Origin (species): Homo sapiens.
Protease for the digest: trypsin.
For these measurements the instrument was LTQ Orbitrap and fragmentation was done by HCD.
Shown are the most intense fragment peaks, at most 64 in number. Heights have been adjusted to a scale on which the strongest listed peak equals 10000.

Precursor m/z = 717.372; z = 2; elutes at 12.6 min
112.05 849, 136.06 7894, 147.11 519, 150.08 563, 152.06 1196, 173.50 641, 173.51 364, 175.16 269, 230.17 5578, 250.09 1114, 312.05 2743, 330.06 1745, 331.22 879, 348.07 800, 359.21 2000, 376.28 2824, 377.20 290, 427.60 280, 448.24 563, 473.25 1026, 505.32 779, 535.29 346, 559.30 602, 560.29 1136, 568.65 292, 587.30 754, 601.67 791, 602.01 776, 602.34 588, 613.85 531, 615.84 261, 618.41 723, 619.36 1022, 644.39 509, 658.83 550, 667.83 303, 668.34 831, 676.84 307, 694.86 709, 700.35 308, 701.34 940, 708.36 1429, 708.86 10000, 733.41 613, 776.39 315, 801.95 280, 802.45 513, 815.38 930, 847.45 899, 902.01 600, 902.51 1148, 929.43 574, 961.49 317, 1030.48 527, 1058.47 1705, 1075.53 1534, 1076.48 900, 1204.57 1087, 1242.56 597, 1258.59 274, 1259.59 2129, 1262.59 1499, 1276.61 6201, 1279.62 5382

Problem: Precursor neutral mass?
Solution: Mass (neutral) 1432.729 Da, computed as (m/z − 1.00728) × 2.

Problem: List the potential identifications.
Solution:
#1 (+229.16)-ENNNNNEK(+229.16): 99%

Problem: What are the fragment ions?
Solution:
- y1, 376.28
- y2, 505.32
- y3, 619.36
- y4, 733.41
- y5, 847.45
- y6, 961.49
- y7, 1075.53
- b1, 359.21
- b2, 473.25
- b3, 587.30
- b4, 701.34
- b5, 815.38
- b6, 929.43
- b7, 1058.47
- y3-NH3, 602.34
- a1, 331.22
- a3, 559.30
- a7, 1030.48
- precursor-H2O++, 708.36
- precursor-NH3++, 708.86
- cleaved tag, 230.17